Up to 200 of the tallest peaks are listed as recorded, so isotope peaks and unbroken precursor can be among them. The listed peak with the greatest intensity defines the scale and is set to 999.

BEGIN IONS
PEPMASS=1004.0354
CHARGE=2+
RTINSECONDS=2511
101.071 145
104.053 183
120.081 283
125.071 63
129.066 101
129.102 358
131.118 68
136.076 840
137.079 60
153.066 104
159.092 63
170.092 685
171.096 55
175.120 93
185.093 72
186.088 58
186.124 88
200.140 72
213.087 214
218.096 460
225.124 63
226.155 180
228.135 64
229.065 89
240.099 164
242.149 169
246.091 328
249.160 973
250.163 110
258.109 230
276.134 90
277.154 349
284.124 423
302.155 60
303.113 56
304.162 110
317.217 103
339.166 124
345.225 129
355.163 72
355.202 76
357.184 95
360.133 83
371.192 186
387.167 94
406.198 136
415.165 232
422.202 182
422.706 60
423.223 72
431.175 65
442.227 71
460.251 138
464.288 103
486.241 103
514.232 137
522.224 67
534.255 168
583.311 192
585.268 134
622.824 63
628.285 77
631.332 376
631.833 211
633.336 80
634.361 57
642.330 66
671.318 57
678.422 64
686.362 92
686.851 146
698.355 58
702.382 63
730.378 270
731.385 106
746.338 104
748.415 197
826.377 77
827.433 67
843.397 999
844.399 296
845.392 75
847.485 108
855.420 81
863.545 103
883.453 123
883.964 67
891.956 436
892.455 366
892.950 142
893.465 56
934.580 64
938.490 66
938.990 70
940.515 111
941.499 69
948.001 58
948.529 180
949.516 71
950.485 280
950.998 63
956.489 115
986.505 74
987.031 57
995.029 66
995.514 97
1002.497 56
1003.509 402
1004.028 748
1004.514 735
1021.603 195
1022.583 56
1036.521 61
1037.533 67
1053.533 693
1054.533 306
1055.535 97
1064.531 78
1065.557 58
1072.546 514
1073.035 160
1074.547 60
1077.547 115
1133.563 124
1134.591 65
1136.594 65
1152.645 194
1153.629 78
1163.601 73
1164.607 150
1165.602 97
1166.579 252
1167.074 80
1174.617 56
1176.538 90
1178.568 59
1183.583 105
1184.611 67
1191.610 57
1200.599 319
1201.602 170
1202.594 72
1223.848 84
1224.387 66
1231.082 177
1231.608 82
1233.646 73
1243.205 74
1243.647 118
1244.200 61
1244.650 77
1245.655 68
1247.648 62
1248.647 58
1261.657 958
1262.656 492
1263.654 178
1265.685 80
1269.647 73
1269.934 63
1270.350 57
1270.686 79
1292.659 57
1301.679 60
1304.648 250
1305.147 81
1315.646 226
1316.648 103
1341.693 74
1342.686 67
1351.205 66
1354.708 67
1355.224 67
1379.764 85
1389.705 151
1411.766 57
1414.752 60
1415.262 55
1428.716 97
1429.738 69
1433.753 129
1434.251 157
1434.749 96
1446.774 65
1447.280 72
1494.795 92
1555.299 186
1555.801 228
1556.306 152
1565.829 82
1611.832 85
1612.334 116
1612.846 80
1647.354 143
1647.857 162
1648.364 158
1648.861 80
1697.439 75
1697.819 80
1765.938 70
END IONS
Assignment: LQEAADNLMSAGKTLFGKI (prob. 90%)
Precursor error: +2.8 ppm
Matched intensity: 11%
Backbone bonds with an ion: 12 of 18
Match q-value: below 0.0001
Source protein: Fructose-bisphosphate aldolase (Amuc_0721, B2UQ23)
Residues: 325-343
Order taken from the database: L1-Q2, N7-L8, A11-K13, T14-L15, G17-K18
Labelled peaks: imm. Q = 101.071, imm. M = 104.053, imm. F = 120.081, b2-NH3 = 225.124, b2 = 242.149, y3 = 317.217, b3 = 371.192, b4 = 442.227, y4 = 464.288, b6 = 628.285, y6 = 678.422, b8 = 855.420, y17²⁺ = 883.453, y9 = 934.580, b18²⁺ = 938.490, b18²⁺+i = 938.990, parent-H2O²⁺ = 995.029, parent-NH3²⁺ = 995.514, parent²⁺ = 1004.028, y10 = 1021.603, y11 = 1152.645, y13 = 1379.764, y14 = 1494.795, y15 = 1565.829

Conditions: organism=Akkermansia muciniphila ATCC BAA-835. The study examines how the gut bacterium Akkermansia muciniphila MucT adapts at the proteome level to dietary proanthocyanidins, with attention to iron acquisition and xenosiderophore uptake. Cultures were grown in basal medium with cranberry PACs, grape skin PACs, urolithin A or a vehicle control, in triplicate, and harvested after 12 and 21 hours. Recorded for this sample: strain: MucT (ATCC BAA-835); material: cells; medium: basal medium; treatment: vehicle control; time: 12 h. Digestion was done with trypsin. Setup: Orbitrap Exploris 480, HCD.